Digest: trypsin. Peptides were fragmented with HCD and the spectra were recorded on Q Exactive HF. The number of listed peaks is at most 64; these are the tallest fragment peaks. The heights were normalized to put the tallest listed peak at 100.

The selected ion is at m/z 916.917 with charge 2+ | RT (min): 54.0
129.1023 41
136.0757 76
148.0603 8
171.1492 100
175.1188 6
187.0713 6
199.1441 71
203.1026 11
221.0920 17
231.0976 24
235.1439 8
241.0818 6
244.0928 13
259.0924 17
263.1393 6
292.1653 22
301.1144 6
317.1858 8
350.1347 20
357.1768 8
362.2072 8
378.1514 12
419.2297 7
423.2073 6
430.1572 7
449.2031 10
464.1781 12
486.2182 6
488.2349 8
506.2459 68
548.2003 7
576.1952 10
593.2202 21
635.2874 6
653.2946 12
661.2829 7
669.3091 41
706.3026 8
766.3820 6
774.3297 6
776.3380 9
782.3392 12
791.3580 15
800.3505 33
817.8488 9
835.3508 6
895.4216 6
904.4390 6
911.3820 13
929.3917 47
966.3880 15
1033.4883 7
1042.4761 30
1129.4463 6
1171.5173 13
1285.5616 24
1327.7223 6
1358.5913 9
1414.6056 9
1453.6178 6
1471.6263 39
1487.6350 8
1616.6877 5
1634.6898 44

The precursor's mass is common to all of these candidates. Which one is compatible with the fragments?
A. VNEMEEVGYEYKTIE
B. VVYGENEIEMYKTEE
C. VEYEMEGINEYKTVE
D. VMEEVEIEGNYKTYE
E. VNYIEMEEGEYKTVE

B, namely VVYGENEIEMYKTEE. Compare the matched b and y ions: 2 for A, 19 for B, 1 for C, 1 for D and 1 for E.

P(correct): 0.99
Peak identities: 136.0757 = imm Y; 148.0603 = y1; 171.1492 = a2; 187.0713 = GE internal; 199.1441 = b2; 203.1026 = TE-CO internal; 221.0920 = YG internal; 231.0976 = TE internal; 235.1439 = VY-CO internal; 244.0928 = EN internal; 259.0924 = y2-H2O; 263.1393 = VY internal; 292.1653 = YK internal; 301.1144 = GEN internal; 350.1347 = YGE internal; 357.1768 = NEI internal; 362.2072 = b3; 378.1514 = y3; 419.2297 = b4; 423.2073 = MYK internal; 430.1572 = GENE internal; 449.2031 = VYGE internal; 464.1781 = YGEN internal; 486.2182 = ENEI internal; 488.2349 = y4-H2O; 506.2459 = y4; 669.3091 = y5; 774.3297 = b7-NH3; 782.3392 = y6-H2O; 791.3580 = b7; 800.3505 = y6; 817.8488 = y13++; 904.4390 = b8; 911.3820 = y7-H2O; 929.3917 = y7; 1033.4883 = b9; 1042.4761 = y8; 1171.5173 = y9; 1285.5616 = y10; 1414.6056 = y11; 1453.6178 = y12-H2O; 1471.6263 = y12; 1616.6877 = y13-H2O; 1634.6898 = y13